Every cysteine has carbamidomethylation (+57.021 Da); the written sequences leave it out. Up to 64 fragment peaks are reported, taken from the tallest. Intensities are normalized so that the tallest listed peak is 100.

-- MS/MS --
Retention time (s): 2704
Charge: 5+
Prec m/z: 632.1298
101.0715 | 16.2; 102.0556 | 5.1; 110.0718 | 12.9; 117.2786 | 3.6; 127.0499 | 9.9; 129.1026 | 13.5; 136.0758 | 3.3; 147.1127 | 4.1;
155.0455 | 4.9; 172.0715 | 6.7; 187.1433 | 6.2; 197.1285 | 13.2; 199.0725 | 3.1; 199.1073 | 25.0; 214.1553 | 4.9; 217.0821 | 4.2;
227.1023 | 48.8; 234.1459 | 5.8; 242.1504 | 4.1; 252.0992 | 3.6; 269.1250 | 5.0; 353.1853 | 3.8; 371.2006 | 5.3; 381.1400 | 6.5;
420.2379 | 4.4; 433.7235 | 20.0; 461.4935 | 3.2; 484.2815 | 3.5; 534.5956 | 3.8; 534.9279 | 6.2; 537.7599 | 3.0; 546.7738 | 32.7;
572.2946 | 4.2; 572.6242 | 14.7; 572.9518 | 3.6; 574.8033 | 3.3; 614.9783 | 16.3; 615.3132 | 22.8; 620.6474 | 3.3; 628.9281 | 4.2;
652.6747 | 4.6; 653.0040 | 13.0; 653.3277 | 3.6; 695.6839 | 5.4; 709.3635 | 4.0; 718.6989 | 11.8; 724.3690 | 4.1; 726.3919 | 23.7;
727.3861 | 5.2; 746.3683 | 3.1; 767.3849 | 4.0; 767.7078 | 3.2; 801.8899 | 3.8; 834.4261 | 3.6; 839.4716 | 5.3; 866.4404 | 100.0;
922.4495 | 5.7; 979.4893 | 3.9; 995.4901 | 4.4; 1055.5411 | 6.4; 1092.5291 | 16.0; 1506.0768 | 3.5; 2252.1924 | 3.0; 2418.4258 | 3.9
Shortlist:
#1 QLQQQREEKEQHGLQLQSEINQLHSK [0.90]
Monoisotopic mass: 3155.6072 Da | Precursor error: +1.7 ppm | Explained intensity: 22% | Bonds covered: 8 of 25 | Source protein: Early endosome antigen 1 (EEA1, Q15075) | Protein positions: 397-422 | Protein's organism: Homo sapiens | Measured neutral mass: 3155.613 Da
Explained peaks:
147.1127  y_1
234.1459  y_2
371.2006  y_3
484.2815  y_4
726.3919  y_6
839.4716  y_7
420.2379  y_7^2+
1055.5411  y_9
242.1504  b_2
129.1026  y_1-H2O
709.3635  y_6-NH3
353.1853  b_3-NH3
801.8899  b_13-NH3^2+
922.4495  b_15-NH3^2+
101.0715  a_1
214.1553  a_2
102.0556  imm. E
110.0718  imm. H

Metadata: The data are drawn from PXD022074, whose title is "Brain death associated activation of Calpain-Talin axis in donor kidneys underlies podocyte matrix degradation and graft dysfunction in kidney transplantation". Organism of origin: Homo sapiens. Digestion enzyme: trypsin. Acquisition was done on Q Exactive HF.